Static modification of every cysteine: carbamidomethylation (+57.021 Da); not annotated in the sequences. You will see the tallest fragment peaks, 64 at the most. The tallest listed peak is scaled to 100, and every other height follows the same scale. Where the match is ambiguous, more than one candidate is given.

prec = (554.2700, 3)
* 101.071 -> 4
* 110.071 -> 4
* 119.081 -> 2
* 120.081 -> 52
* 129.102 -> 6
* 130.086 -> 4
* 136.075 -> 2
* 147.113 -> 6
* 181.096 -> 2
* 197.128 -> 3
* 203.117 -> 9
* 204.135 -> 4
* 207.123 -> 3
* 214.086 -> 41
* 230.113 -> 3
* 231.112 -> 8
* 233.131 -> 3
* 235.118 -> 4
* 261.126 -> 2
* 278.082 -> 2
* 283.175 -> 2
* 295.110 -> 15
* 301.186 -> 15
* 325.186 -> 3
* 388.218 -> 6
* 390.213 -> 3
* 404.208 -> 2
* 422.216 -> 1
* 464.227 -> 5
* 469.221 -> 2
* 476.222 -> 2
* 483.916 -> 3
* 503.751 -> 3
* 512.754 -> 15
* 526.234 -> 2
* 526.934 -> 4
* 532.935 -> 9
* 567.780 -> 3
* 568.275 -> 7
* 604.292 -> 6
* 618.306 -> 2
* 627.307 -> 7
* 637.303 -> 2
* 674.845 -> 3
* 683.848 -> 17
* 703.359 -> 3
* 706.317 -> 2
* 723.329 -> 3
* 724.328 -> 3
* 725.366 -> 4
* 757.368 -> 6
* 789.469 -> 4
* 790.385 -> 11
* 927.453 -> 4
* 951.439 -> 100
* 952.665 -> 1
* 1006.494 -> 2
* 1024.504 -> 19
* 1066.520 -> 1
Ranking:
- FM(ox)LTQPHSVSESPGK, probability 99%
Elemental formula: C72H113N19O24S | Monoisotopic mass: 1659.7927 Da | Neutral mass: 1659.788 Da
Assignments: 101.07 [Imm-Q], 110.07 [Imm-H], 120.08 [Imm-F], 129.10 [y1-H2O], 130.09 [y1-NH3], 147.11 [y1], 204.14 [y2], 207.12 [internal PH-CO], 230.11 [internal TQ], 231.11 [b2-CH4SO], 233.13 [internal M(ox)L-CO], 235.12 [internal PH], 261.13 [internal M(ox)L], 283.18 [y3-H2O], 295.11 [b2], 301.19 [y3], 388.22 [y4], 464.23 [y9^2], 503.75 [y10-H2O^2], 512.75 [y10^2], 532.94 [parent-CH4SO^3], 567.78 [y11-H2O^2], 568.28 [y11-NH3^2], 604.29 [y6], 618.31 [y12-H2O^2], 627.31 [y12^2], 637.30 [b5], 674.85 [y13-H2O^2], 683.85 [y13^2], 703.36 [y7], 725.37 [y14-CH4SO^2], 757.37 [y14^2], 790.39 [y8], 927.45 [y9], 1006.49 [y10-H2O], 1024.50 [y10]

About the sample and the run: Origin (species): Homo sapiens. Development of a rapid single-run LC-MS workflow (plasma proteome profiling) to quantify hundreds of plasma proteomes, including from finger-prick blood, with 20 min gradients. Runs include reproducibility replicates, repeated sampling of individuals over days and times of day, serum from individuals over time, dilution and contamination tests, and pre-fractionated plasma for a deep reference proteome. Ion dissociation was performed by HCD.